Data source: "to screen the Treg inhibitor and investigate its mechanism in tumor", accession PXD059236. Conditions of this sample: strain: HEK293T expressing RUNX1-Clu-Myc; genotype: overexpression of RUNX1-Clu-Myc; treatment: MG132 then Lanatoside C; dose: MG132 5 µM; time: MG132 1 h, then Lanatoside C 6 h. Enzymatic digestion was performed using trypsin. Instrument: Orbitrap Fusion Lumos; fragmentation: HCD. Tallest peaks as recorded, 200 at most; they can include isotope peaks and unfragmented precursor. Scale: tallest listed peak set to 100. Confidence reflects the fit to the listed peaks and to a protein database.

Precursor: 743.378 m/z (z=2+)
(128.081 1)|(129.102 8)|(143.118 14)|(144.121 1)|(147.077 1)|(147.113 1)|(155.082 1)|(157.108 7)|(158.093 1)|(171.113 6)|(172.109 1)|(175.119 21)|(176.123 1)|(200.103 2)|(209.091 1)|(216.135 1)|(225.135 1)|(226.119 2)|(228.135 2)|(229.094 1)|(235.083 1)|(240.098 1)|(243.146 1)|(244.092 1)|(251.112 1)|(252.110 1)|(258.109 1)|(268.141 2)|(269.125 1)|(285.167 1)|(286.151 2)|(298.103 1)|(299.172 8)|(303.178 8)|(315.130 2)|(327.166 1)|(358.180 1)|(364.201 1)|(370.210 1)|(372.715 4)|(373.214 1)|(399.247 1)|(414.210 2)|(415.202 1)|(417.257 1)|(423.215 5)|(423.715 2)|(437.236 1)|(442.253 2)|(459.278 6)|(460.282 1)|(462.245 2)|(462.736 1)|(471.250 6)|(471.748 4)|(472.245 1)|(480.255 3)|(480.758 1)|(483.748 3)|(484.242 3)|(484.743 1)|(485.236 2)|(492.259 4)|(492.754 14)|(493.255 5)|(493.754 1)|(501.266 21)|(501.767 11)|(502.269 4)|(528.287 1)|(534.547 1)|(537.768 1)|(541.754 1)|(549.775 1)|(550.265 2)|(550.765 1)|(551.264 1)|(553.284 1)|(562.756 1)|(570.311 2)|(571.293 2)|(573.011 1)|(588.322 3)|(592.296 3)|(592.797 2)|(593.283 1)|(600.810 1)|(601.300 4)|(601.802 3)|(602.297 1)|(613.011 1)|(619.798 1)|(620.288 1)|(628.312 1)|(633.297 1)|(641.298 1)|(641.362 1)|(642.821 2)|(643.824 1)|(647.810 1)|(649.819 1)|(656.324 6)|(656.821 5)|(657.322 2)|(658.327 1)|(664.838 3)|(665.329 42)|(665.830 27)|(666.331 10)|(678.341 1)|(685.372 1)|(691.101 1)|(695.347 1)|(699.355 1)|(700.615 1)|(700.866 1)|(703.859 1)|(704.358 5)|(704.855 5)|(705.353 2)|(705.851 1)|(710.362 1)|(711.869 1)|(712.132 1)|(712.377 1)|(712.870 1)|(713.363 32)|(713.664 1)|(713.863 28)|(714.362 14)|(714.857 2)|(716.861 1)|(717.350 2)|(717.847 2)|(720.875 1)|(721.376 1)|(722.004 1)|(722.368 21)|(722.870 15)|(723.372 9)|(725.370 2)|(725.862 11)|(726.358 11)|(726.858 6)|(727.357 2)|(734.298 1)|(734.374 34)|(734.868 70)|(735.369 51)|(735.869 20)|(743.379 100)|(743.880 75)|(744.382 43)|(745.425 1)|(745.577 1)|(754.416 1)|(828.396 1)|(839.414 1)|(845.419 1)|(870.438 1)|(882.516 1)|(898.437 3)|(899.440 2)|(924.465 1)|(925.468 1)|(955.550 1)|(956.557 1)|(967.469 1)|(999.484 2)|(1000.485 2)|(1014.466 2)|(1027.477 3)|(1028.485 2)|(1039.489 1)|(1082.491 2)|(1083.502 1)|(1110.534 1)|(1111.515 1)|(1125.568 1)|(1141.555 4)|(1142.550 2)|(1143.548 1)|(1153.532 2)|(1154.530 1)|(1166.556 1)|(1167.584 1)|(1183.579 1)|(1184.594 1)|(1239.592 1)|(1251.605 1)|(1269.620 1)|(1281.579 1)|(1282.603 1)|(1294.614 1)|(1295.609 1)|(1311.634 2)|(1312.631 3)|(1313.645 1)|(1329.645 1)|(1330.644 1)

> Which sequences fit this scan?
AVQADQERERQR
Match confidence: secure, 99%
Alternatives: -

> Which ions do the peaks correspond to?
143.118 [a2]; 144.121 [a2 13C]; 157.108 [y1-H2O]; 158.093 [y1-NH3]; 171.113 [b2]; 172.109 [int(QA-CO)]; 175.119 [y1]; 176.123 [y1 13C]; 200.103 [int(QA)]; 228.135 [int(VQ)]; 240.098 [int(QE-H2O)]; 244.092 [int(DQ)]; 258.109 [int(QE)]; 285.167 [y2-H2O]; 286.151 [y2-NH3]; 299.172 [b3]; 303.178 [y2]; 315.130 [int(QAD)]; 370.210 [b4]; 414.210 [int(QER)]; 437.236 [y6++]; 442.253 [y3-NH3]; 459.278 [y3]; 460.282 [y3 13C]; 485.236 [b5]; 492.259 [y7-H2O++]; 492.754 [y7-NH3++]; 493.255 [y7-NH3++ 13C]; 493.754 [y7-NH3++ 13C2]; 501.266 [y7++]; 501.767 [y7++ 13C]; 502.269 [y7++ 13C2]; 549.775 [y8-H2O++]; 550.265 [y8-NH3++]; 550.765 [y8-NH3++ 13C]; 551.264 [y8-NH3++ 13C2]; 570.311 [y4-H2O]; 571.293 [y4-NH3]; 588.322 [y4]; 592.296 [b10++]; 592.797 [b10++ 13C]; 647.810 [b11-NH3++]; 649.819 [y10-NH3++]; 656.324 [b11++]; 656.821 [b11++ 13C]; 657.322 [b11++ 13C2]; 699.355 [y11-NH3++]; 734.374 [parent-H2O++]; 734.868 [parent-NH3++]; 735.369 [parent-NH3++ 13C]; 735.869 [parent-NH3++ 13C2]; 743.379 [parent++]; 743.880 [parent++ 13C]; 744.382 [parent++ 13C2]; 870.438 [a8]; 898.437 [b8]; 899.440 [b8 13C]; 999.484 [a9]; 1027.477 [b9]; 1028.485 [b9 13C]; 1166.556 [b10-NH3]; 1183.579 [b10]; 1294.614 [b11-NH3]; 1295.609 [b11-NH3 13C]; 1311.634 [b11]

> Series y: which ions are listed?
y1, y2, y3, y4, y6 and y7.

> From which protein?
Leucine-rich repeat-containing protein 59 (LRRC59, Q96AG4), residues 150 to 161.